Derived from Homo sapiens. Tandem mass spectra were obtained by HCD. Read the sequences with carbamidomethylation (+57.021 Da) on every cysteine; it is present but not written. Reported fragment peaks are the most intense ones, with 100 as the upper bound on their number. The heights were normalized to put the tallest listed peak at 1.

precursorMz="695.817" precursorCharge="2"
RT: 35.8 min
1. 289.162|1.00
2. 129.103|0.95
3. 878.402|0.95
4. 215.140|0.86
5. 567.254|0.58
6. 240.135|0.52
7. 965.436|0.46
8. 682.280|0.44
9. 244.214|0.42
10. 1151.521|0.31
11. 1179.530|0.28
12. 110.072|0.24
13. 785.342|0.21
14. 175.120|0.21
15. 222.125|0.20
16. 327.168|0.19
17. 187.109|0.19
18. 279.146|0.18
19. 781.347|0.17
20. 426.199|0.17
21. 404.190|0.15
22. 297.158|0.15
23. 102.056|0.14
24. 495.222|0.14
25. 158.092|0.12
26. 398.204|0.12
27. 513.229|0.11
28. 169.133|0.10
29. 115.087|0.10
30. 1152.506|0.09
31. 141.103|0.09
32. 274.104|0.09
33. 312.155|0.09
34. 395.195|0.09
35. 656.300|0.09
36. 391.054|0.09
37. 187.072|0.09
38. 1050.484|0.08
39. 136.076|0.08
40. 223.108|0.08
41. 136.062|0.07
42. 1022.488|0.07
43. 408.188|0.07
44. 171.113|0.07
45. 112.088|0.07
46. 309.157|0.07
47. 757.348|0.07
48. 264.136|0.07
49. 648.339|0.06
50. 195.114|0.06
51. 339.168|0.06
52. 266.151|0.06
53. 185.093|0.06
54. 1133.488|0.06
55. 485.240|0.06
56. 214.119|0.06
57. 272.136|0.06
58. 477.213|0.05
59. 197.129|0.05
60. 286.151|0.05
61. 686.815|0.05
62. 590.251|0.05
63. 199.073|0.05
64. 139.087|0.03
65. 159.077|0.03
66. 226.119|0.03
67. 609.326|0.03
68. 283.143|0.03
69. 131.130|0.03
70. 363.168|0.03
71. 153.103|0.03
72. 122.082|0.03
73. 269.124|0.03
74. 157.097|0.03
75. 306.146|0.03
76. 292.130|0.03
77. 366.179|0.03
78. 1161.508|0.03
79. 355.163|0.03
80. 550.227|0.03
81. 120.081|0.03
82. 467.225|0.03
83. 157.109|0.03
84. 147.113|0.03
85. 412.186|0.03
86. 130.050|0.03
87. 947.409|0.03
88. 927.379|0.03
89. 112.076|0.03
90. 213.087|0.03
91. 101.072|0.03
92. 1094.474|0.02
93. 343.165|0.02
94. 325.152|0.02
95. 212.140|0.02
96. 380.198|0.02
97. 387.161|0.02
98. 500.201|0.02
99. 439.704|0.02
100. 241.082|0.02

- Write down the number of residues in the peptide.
  Number of residues: 13.

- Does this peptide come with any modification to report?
  Yes, as follows: cyclisation to pyroglutamate on the N-terminus.

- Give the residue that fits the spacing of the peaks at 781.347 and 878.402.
  The distance between the peaks is 97.055, which fits the residue mass of proline (P), 97.053.

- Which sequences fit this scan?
  (-17.03)-QKGESPVDYDGGR, probability 99%

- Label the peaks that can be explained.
  101.072 is imm Q, 102.056 is imm E, 112.088 is imm R-NH3, 136.076 is imm Y, 157.097 is internal SP-CO, 157.109 is y1-H2O, 158.092 is y1-NH3, 159.077 is internal GE-CO, 169.133 is internal PV-CO, 175.120 is y1, 185.093 is internal SP, 187.072 is internal GE, 197.129 is internal PV, 212.140 is a2, 222.125 is b2-H2O, 223.108 is b2-NH3, 240.135 is b2, 272.136 is y3-NH3, 274.104 is internal GES, 279.146 is b3-H2O, 289.162 is y3, 297.158 is b3, 312.155 is internal PVD, 387.161 is y4-NH3, 398.204 is a4, 404.190 is y4, 408.188 is b4-H2O, 426.199 is b4, 439.704 is y8(2+), 485.240 is a5, 495.222 is b5-H2O, 513.229 is b5, 550.227 is y5-NH3, 567.254 is y5, 590.251 is internal PVDYD, 682.280 is y6, 686.815 is p-H2O(2+), 781.347 is y7, 878.402 is y8, 965.436 is y9, 1094.474 is y10, 1133.488 is y11-H2O

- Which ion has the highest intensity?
  The m/z 289.162 peak is y3, meaning the last 3 residues (GGR), charge 1+.

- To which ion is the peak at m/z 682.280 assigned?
  The signal at m/z 682.280 corresponds to y6, namely the last 6 residues (DYDGGR), charge 1+.